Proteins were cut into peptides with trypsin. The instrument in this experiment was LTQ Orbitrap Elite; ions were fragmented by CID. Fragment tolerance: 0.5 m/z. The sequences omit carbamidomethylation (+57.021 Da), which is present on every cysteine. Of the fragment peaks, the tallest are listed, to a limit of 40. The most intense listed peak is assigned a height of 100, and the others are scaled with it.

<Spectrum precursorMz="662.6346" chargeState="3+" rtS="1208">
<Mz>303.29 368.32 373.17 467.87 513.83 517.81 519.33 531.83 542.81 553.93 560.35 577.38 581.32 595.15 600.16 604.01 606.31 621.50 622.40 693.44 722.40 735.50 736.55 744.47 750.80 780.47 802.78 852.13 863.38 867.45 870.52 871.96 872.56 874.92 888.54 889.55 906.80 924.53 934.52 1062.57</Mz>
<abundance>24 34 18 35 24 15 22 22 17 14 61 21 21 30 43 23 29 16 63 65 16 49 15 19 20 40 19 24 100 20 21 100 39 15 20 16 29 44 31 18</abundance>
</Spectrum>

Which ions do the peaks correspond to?
b8 (863.38); y6 (693.44); b6 (622.40); b11^2 (560.35); b7 (735.50); y9 (924.53); y7 (780.47); b9^2 (467.87); b7^2 (368.32); b9 (934.52); b18^2 (906.80); y5 (606.31); y2 (303.29); b12^2 (604.01); y4 (519.33); b10^2 (531.83); y8 (867.45); b10 (1062.57); y10-H2O^2 (517.81); b7 iso1 (736.55)

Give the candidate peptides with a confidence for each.
[-17.0265]-QHSSAQLQAQGSSSSTDQR
Estimated probability: 99%
Alternatives: none

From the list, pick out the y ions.
y2, y4, y5, y6, y7, y8 and y9.

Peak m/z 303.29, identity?
At m/z 303.29: y2, corresponding to the last 2 residues (QR), charge 1+.

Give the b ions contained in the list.
b6, b7, b8, b9, b10, b11, b12 and b18.

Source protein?
LP18708p (nocte, Q9W2U7), residues 597 to 615.